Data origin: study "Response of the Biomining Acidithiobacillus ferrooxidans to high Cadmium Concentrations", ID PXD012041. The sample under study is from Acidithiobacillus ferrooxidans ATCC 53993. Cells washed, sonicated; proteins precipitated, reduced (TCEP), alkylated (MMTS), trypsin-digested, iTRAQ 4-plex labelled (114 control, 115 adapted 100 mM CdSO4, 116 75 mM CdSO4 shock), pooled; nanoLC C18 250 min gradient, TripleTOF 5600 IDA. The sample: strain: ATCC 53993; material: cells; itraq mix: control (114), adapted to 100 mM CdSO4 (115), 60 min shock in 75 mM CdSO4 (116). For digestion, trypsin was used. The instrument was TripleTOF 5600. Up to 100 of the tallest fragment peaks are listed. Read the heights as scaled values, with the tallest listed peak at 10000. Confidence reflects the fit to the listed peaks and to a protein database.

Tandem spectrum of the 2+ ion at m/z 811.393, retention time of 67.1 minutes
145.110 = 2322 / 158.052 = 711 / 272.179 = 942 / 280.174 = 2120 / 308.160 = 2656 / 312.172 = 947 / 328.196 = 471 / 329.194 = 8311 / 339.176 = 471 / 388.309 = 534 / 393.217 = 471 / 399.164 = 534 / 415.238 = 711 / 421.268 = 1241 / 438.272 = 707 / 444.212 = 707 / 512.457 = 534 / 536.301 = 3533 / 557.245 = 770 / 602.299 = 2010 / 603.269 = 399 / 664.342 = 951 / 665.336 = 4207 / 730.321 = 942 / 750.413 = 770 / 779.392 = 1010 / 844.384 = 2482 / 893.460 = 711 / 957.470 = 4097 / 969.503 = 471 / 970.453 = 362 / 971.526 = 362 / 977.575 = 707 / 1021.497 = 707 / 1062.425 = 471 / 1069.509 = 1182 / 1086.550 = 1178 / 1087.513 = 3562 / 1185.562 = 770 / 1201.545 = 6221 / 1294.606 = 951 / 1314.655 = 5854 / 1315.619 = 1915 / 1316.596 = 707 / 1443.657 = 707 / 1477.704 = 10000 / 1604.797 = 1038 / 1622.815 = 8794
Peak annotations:
y3: 329.194
y4: 444.212
y6: 602.299
y8: 844.384
y9: 957.470
y11: 1201.545
b4: 665.336
y3-17: 312.172
y10-17: 1069.509
a1: 280.174
cleaved tag: 145.110
Call: (itraq4)-YIDELNQGTDGPR
Reliability: 0.99
Runners-up: nothing close
Modifications: an iTRAQ 4-plex tag on the N-terminus
Explained intensity: 38%
Bond coverage: 6 of 12
From protein: Fructose-1,6-bisphosphatase class 1 (fbp, B5ELA6)
Protein positions: 223-235
Order not fixed by the main ion series: Y1-I2, D3-E4, N6-Q7, G8-T9, G11-R13